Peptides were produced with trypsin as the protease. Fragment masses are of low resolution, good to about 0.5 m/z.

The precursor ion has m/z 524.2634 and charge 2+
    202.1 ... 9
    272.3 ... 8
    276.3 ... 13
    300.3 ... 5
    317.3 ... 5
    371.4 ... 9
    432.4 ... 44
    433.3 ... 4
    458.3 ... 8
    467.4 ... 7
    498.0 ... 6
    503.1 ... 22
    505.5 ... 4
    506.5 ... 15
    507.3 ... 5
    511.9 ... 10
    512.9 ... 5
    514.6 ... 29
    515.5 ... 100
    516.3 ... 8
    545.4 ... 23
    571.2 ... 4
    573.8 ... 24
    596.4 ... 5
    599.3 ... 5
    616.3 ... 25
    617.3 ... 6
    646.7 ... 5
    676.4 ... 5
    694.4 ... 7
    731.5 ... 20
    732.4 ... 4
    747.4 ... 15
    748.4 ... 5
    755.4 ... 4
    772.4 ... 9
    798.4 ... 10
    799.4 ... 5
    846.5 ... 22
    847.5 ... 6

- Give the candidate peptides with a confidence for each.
  NSDWLGVTR
Posterior probability: 99%

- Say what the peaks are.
  b2 = 202.1 | y2 = 276.3 | b3 = 317.3 | y4 = 432.4 | y4 13C = 433.3 | y8-H2O++ = 458.3 | y8++ = 467.4 | prec-H2O++ = 515.5 | y5 = 545.4 | b5-NH3 = 599.3 | b5 = 616.3 | b5 13C = 617.3 | y6 = 731.5 | y6 13C = 732.4 | b7-NH3 = 755.4 | b7 = 772.4 | y7 = 846.5 | y7 13C = 847.5